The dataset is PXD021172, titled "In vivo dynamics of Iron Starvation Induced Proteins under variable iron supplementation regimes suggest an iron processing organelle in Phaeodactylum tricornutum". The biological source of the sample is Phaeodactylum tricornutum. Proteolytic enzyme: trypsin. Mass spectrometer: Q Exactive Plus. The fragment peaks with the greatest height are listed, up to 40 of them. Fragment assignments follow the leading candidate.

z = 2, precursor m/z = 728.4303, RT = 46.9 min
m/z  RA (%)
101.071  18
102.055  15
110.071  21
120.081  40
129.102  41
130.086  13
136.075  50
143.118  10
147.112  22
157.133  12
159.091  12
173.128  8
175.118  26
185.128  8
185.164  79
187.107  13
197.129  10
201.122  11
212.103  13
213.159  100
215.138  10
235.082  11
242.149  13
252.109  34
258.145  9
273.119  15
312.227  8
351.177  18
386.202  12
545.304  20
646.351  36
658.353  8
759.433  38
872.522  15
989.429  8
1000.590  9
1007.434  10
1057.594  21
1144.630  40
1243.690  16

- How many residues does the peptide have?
  It contains 15 residues.

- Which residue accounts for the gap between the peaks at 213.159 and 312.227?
  Observed 99.068, residue mass 99.068, matched to valine (V).

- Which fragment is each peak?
  147.112 is y1 +K, 545.304 is y5, 646.351 is y6 +T, 759.433 is y7 +L, 872.522 is y8 +I, 1057.594 is y11 +GGA, 1144.630 is y12 +S, 1243.690 is y13 +V, 213.159 is b2 +VL, 312.227 is b3 +V, 129.102 is y1-H2O, 130.086 is y1-NH3, 185.164 is a2, 157.133 is AI-CO internal, 185.128 is AI internal, 187.107 is VS internal, 197.129 is LT-H2O internal, 215.138 is LT internal, 242.149 is GAI internal, 273.119 is TGN internal, 386.202 is LTGN internal

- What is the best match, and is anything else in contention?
  VLVSGGAILTGNNLK
Reliability: confident
Alternatives: none

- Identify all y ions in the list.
  y1, y5, y6, y7, y8, y11, y12 and y13.

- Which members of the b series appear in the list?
  b2 and b3.

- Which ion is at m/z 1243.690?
  The signal at m/z 1243.690 corresponds to y13, namely the last 13 residues (VSGGAILTGNNLK), charge 1+.